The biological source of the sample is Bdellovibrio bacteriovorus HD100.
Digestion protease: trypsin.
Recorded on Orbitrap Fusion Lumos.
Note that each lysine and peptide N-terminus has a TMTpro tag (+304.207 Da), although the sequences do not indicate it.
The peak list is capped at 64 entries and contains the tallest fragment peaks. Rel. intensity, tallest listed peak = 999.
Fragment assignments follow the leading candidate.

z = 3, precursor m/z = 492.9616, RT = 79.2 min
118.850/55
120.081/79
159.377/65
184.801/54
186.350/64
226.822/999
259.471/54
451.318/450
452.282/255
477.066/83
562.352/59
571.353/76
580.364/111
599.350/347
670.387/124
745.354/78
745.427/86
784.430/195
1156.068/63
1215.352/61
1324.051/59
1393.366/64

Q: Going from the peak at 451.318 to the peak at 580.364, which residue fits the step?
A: gap=129.046; residue=glutamate (E); residue mass=129.043

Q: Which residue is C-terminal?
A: Lysine, symbol K.

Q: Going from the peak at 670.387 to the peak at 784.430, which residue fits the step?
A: Subtraction gives 114.043, which matches the residue mass of asparagine (N) (114.043).

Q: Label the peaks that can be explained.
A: y1 +K = 451.318, y2 +E = 580.364, b1 +F = 452.282, b2 +F = 599.350, b3 +A = 670.387, b4 +N = 784.430, y2-H2O = 562.352, a2 = 571.353, F immonium = 120.081

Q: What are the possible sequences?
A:
#1 FFANLEK 0.99

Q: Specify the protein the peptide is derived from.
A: Acetyl-CoA hydrolase/transferase family protein (Bd1620, Q6MMK7), residues 321 to 327.

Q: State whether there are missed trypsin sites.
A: Zero missed sites.

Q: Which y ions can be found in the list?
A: y1 and y2.

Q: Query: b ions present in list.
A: b1, b2, b3 and b4.